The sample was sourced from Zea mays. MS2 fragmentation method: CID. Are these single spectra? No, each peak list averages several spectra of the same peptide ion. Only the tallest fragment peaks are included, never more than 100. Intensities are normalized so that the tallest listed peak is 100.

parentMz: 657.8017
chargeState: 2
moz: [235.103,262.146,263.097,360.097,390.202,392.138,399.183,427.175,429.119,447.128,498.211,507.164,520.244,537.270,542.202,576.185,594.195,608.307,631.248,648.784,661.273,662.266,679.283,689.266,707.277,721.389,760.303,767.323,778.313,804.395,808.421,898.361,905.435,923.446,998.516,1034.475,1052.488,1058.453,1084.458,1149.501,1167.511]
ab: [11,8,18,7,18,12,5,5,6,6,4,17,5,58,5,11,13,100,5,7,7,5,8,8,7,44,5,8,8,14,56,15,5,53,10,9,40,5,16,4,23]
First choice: FDEDSLAFQSR (0.99)
Matched intensity: 83%
Annotation:
235.103  a2
262.146  y2
263.097  b2
360.097  internal-DED
390.202  y3
392.138  b3
447.128  internal-DEDS
507.164  b4
520.244  y4-17
537.270  y4
576.185  b5-18
594.195  b5
608.307  y5
648.784  parent-18^2
679.283  a6
689.266  b6-18
707.277  b6
721.389  y6
760.303  b7-18
778.313  b7
808.421  y7
905.435  y8-18
923.446  y8
1034.475  y9-18
1052.488  y9
1149.501  y10-18
1167.511  y10